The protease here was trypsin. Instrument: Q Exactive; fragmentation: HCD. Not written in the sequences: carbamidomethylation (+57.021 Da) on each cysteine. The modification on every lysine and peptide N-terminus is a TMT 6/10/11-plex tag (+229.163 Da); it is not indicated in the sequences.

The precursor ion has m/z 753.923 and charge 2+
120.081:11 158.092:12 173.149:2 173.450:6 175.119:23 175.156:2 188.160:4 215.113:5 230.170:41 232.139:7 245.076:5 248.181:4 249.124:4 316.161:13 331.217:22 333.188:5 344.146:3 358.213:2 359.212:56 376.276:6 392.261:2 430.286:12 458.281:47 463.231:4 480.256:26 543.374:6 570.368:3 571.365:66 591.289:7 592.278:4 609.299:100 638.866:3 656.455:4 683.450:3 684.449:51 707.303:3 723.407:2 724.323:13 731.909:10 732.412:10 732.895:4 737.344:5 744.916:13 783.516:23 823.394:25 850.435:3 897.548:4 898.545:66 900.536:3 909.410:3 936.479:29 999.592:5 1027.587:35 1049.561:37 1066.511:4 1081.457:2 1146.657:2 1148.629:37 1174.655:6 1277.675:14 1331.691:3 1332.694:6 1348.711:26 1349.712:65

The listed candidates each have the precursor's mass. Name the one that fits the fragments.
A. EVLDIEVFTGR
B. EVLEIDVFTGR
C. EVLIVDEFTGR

Option C, EVLIVDEFTGR. Matched b and y ions: 12 for A, 12 for B and 18 for C.

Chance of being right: 99%
Fragment annotation:
120.081 imm(F)
158.092 y(1)-NH3+
175.119 y(1)+
215.113 y(2)-NH3+
230.170 whole tag
232.139 y(2)+
245.076 internal DE
249.124 internal FT
316.161 y(3)-NH3+
331.217 a(1)+
333.188 y(3)+
344.146 internal VDE
359.212 b(1)+
430.286 a(2)+
458.281 b(2)+
463.231 y(4)-NH3+
480.256 y(4)+
543.374 a(3)+
571.365 b(3)+
591.289 y(5)-H2O+
592.278 y(5)-NH3+
609.299 y(5)+
656.455 a(4)+
684.449 b(4)+
707.303 y(6)-NH3+
724.323 y(6)+
744.916 precursor-H2O++
783.516 b(5)+
823.394 y(7)+
898.545 b(6)+
936.479 y(8)+
999.592 a(7)+
1027.587 b(7)+
1049.561 y(9)+
1146.657 a(8)+
1148.629 y(10)+
1174.655 b(8)+